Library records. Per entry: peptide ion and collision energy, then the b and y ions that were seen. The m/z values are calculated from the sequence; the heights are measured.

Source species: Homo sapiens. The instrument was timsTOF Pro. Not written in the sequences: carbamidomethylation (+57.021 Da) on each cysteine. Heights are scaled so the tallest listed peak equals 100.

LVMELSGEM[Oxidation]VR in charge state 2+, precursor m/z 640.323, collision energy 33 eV
213.160 20 b2+
473.243 53 b4+
586.327 66 b5+
607.287 72 y5+
694.319 100 y6+
807.403 53 y7+
936.445 47 y8+
1067.486 35 y9+

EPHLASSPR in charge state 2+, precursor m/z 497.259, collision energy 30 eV
227.103 7 b2+
272.172 11 y2+
359.204 9 y3+
364.162 18 b3+
446.236 25 y4+
477.246 12 b4+
517.273 100 y5+
548.283 22 b5+
630.357 72 y6+
635.315 6 b6+
767.416 49 y7+
864.469 6 y8+

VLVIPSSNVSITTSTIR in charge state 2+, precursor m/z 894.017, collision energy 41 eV
213.160 72 b2+
312.228 63 b3+
425.312 86 b4+
522.365 73 b5+
609.397 45 b6+
678.378 39 y6+
791.462 100 y7+
878.494 40 y8+
909.540 76 b9+
977.563 44 y9+
1091.605 69 y10+
1265.670 76 y12+
1362.722 69 y13+
1475.806 25 y14+